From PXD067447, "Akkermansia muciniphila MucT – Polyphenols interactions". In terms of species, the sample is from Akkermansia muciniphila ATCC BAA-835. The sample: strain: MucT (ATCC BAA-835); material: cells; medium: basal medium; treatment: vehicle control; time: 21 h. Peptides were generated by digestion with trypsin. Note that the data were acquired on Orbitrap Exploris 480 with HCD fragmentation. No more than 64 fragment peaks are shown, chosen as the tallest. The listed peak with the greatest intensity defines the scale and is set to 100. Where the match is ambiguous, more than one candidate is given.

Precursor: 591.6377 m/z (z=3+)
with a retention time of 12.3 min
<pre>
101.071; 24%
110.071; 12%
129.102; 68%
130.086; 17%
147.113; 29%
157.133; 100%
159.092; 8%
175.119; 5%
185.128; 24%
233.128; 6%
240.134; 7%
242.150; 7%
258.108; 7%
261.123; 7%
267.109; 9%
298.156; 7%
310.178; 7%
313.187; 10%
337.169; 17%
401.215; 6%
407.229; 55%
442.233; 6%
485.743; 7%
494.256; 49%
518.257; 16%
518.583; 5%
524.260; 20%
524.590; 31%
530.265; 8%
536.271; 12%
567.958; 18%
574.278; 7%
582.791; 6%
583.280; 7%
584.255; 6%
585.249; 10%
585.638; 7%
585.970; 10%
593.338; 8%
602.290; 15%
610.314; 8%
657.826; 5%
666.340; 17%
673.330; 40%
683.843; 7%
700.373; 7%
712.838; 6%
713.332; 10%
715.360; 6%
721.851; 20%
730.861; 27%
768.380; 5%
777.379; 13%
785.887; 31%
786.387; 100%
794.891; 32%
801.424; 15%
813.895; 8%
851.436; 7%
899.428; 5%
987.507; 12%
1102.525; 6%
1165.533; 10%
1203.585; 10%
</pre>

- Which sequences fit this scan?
  ALQEKTDWKHEPYK [0.99]

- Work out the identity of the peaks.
  * 147.113 = y1
* 310.178 = y2
* 407.229 = y3
* 536.271 = y4
* 673.330 = y5
* 337.169 = y5^2+
* 801.424 = y6
* 401.215 = y6^2+
* 987.507 = y7
* 494.256 = y7^2+
* 1102.525 = y8
* 1203.585 = y9
* 602.290 = y9^2+
* 666.340 = y10^2+
* 730.861 = y11^2+
* 794.891 = y12^2+
* 530.265 = y12^3+
* 851.436 = y13^2+
* 567.958 = y13^3+
* 185.128 = b2
* 313.187 = b3
* 442.233 = b4
* 683.843 = b11^2+
* 813.895 = b13^2+
* 129.102 = y1-H2O
* 130.086 = y1-NH3
* 518.257 = y4-H2O
* 485.743 = y7-NH3^2+
* 657.826 = y10-NH3^2+
* 721.851 = y11-H2O^2+
* 785.887 = y12-H2O^2+
* 610.314 = b10-H2O^2+
* 157.133 = a2
* 585.638 = precursor-H2O^3+
* 233.128 = internal-PY-CO
* 242.150 = internal-LQ
* 258.108 = internal-QE
* 261.123 = internal-PY
* 267.109 = internal-HE
* 101.071 = Q immonium
* 110.071 = H immonium
* 159.092 = W immonium
* 585.970 = precursor-H2O^3+ 13C